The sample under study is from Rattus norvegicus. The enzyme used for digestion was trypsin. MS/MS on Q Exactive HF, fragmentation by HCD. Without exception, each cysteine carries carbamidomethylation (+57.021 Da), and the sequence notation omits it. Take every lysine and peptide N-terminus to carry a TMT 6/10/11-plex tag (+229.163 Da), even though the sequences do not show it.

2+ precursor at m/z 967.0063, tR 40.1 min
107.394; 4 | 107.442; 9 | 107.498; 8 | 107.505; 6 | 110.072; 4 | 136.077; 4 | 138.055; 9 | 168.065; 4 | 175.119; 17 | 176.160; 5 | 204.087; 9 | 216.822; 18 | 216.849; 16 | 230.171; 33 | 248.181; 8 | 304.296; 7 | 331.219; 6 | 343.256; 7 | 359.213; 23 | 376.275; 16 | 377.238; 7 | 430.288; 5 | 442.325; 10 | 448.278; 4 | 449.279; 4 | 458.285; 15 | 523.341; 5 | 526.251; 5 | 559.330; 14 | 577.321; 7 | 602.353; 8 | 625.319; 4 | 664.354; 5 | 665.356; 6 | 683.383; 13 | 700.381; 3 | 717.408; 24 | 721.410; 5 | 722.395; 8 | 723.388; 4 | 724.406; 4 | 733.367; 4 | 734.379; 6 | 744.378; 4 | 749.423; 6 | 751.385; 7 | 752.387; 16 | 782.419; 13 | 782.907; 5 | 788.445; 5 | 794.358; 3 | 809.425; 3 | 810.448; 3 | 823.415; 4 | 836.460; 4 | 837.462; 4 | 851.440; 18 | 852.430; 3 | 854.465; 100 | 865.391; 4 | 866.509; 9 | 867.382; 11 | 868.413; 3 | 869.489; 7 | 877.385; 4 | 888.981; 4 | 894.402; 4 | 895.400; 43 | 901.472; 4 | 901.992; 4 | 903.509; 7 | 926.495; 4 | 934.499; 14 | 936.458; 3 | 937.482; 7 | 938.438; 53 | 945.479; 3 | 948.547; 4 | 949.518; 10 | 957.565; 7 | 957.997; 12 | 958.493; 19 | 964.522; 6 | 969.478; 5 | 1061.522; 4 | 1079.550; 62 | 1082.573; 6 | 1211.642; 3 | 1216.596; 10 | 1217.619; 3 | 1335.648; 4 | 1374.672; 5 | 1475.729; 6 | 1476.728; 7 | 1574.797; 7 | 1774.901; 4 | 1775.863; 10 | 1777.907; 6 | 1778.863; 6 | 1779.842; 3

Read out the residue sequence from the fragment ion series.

A precursor at m/z 967.0063 with charge 2+ means a neutral mass of 1931.998 Da.

In the y series, reading runs from the C-terminus and begins at water plus a proton (19.018):
y1 175.119: +156.101 = R
y(n) 717.408: +542.289 = a gap, left open
y(n) 854.465: +137.057 = H
y(n) 969.478: +115.013 = D
y(n) 1082.573: +113.095 = L/I
y(n) 1374.672: +292.099 = a gap that fits E + Y (order open)
y(n) 1475.729: +101.057 = T
y(n) 1574.797: +99.068 = V
Delta mass, final y ion to intact peptide (MH+): 358.21 = E with the terminal +229.16

b series, N-terminal residue first, counted from a proton (1.007):
b1 359.213: +358.206 = E with the terminal +229.16
b2 458.285: +99.072 = V
b3 559.330: +101.045 = T
b4 722.395: +163.065 = Y
b5 851.440: +129.045 = E
b6 964.522: +113.082 = L/I
b7 1079.550: +115.028 = D
b8 1216.596: +137.046 = H

Partial sequence: EVTYELDH{542.289}R. Each L may be isoleucine.

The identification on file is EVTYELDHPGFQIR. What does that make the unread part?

- PGFQI: calculated 542.285, observed 542.289
Peptide mass: 1931.994 Da (calculated).

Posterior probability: 99%
Fragment matches: 854.465 y7 | 1079.550 b7 | 230.171 intact tag | 717.408 y6 | 359.213 b1 | 958.493 precursor-NH3++ | 851.440 b5 | 175.119 y1 | 458.285 b2 | 559.330 b3 | 957.997 precursor-H2O++ | 1216.596 b8 | 722.395 b4 | 1574.797 y13 | 1476.728 y12 isotope | 1475.729 y12 | 331.219 a1 | 964.522 b6 | 1082.573 y9 | 1374.672 y11 | 430.288 a2 | 969.478 y8 | 823.415 b12++ | 110.072 imm(H) | 136.077 imm(Y) | 1061.522 b7-H2O | 700.381 y6-NH3